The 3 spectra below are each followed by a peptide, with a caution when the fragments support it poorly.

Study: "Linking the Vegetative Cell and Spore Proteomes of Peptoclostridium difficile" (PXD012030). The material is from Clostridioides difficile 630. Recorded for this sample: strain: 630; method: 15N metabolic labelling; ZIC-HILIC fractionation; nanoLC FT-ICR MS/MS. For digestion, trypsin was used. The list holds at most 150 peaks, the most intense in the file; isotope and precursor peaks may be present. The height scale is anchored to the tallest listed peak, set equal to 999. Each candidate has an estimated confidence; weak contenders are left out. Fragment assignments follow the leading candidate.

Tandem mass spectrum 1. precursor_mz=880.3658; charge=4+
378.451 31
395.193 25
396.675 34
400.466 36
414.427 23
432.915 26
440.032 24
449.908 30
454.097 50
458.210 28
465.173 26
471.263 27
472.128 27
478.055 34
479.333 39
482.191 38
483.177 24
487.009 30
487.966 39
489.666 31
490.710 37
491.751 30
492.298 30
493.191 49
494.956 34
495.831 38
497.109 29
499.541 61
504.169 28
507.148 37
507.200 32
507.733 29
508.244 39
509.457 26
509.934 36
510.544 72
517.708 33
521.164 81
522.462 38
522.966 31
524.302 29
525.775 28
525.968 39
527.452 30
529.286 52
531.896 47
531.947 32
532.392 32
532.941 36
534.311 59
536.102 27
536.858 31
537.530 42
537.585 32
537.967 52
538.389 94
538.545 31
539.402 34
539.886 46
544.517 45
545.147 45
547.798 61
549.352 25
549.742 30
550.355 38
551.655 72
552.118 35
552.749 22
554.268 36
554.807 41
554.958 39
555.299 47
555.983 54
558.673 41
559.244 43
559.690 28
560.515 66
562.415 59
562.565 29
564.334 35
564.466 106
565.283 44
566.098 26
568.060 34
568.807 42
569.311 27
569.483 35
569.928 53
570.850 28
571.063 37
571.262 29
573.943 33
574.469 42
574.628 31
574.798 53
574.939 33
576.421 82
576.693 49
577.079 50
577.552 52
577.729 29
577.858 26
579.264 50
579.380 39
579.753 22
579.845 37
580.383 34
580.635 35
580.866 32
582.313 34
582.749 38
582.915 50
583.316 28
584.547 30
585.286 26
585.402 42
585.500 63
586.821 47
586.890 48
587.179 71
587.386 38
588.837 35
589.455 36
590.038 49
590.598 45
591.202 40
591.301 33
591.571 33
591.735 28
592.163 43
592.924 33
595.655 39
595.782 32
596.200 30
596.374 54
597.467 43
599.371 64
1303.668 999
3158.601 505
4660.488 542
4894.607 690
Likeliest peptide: unknown

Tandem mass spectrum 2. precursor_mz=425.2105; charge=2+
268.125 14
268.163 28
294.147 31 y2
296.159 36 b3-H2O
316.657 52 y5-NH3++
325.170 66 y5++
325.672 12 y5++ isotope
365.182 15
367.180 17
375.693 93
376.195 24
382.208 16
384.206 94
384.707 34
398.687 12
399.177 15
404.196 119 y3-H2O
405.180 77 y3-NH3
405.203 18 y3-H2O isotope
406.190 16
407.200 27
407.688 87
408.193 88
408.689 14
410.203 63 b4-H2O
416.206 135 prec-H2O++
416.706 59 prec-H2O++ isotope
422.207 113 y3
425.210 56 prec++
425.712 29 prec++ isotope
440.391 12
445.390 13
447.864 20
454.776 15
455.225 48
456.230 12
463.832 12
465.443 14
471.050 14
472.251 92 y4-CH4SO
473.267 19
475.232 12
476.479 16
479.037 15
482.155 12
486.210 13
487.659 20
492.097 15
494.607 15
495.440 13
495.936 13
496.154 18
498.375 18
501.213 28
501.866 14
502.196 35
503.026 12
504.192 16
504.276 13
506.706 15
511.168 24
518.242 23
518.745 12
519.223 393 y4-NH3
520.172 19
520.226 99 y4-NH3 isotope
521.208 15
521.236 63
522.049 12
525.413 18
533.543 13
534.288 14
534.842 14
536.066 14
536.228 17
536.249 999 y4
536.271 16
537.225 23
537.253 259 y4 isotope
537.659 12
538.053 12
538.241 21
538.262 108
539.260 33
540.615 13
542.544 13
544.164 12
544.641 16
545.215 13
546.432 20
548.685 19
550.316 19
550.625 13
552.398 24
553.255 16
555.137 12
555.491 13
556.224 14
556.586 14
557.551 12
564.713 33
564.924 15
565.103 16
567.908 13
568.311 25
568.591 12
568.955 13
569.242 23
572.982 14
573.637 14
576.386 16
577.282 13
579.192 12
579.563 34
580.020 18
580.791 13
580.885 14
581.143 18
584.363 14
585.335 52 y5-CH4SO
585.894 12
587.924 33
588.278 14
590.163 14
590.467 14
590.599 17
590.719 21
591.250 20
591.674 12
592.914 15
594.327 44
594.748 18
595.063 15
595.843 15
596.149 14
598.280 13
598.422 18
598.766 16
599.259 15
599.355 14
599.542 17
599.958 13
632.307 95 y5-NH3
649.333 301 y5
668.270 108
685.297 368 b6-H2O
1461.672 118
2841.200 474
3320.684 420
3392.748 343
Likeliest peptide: EALNQM(ox)K
Match probability: 0.85
Runners-up: anything else (0.15)
Bond coverage: 4 of 6
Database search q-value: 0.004
Order taken from the database: E1-A2, M6-K7

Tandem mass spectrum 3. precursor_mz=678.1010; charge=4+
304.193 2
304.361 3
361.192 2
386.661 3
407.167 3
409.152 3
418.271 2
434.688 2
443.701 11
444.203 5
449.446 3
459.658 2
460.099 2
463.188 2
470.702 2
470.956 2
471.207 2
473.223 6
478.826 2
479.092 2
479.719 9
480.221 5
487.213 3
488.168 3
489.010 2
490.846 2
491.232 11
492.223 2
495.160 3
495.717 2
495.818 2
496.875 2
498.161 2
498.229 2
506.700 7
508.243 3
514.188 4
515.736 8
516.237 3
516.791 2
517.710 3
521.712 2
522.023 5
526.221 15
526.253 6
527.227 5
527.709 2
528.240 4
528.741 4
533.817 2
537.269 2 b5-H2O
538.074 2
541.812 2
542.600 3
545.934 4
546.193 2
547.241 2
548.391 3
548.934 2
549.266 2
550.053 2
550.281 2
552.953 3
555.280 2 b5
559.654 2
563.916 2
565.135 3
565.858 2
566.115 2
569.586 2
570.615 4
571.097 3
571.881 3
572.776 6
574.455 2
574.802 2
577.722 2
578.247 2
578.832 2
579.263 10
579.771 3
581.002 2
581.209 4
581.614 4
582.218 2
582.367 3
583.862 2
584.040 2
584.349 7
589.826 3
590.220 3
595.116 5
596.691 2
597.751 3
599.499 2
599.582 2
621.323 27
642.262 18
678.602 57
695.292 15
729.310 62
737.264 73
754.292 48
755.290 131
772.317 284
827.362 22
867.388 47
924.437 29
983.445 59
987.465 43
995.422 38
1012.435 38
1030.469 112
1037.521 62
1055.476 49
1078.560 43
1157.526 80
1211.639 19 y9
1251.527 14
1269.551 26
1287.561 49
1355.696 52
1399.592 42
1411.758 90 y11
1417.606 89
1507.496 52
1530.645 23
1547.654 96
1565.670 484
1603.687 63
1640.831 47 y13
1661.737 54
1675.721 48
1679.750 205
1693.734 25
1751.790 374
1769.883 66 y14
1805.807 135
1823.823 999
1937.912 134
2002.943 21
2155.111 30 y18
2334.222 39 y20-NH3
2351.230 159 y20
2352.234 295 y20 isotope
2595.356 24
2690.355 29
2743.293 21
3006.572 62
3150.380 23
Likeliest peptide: DDKPVGSIKENDSIIFFNFRPDR
Match probability: 0.65
Runners-up: anything else (0.35)